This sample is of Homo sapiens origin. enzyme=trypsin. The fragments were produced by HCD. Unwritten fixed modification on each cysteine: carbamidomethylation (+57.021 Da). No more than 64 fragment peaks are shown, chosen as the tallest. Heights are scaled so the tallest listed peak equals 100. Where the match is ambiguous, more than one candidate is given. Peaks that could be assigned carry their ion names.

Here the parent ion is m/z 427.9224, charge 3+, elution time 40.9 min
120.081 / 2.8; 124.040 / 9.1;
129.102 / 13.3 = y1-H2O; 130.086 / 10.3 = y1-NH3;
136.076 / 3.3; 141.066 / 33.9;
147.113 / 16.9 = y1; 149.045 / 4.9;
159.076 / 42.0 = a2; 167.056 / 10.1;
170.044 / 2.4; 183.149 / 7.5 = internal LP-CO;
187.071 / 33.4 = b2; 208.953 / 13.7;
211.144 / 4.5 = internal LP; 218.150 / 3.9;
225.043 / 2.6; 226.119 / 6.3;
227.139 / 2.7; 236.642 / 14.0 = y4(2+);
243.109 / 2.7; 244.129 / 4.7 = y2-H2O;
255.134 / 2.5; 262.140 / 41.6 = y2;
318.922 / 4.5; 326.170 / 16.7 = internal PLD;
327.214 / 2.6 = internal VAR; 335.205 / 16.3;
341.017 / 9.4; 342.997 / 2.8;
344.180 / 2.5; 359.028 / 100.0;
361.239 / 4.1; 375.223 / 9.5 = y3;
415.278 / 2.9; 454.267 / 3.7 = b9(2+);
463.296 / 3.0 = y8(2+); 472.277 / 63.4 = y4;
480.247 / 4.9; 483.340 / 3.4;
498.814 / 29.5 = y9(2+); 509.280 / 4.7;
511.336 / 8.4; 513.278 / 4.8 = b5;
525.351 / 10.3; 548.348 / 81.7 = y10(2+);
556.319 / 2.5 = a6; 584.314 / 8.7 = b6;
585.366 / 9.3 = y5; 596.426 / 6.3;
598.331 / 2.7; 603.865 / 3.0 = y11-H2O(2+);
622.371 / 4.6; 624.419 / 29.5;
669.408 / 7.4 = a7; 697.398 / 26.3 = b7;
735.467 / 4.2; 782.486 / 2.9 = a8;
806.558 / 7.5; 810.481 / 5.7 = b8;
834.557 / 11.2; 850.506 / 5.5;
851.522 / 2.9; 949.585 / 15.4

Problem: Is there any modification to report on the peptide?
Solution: None to report.

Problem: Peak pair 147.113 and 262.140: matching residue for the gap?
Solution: Delta = 115.027; match: aspartate (D) (residue mass 115.027).

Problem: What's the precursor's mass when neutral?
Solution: (m/z − 1.00728) × 3 = 1280.745 Da.

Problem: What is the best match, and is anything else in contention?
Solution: GEVARALLPLDK (prob. 0.99)

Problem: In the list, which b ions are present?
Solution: b2, b5, b6, b7, b8 and b9.

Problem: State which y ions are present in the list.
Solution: y1, y2, y3, y4, y5, y8, y9 and y10.